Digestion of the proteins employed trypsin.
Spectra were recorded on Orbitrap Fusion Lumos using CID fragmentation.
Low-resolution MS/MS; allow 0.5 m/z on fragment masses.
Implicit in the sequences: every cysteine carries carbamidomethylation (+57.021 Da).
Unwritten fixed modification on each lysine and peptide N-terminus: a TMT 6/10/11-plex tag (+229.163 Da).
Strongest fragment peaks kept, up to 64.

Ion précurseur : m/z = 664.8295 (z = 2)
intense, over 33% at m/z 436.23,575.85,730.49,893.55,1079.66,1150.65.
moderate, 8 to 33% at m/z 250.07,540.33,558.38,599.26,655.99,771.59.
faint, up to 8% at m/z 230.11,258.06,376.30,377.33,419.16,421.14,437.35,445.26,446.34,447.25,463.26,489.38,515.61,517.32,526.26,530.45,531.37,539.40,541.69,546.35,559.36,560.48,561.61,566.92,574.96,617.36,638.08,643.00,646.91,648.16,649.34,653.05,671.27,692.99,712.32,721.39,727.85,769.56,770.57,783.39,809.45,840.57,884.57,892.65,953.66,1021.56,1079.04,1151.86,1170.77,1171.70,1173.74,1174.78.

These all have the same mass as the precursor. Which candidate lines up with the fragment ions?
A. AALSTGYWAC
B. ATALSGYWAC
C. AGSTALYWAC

Answer: C, AGSTALYWAC.

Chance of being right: 0.99
Marked peaks:
250.07	y2
419.16	y3-NH3
436.23	y3
437.35	y3 iso1
445.26	b3
599.26	y4
617.36	b5
655.99	p-H2O++
712.32	y5
730.49	b6
783.39	y6
884.57	y7
893.55	b7
1079.66	b8
1150.65	b9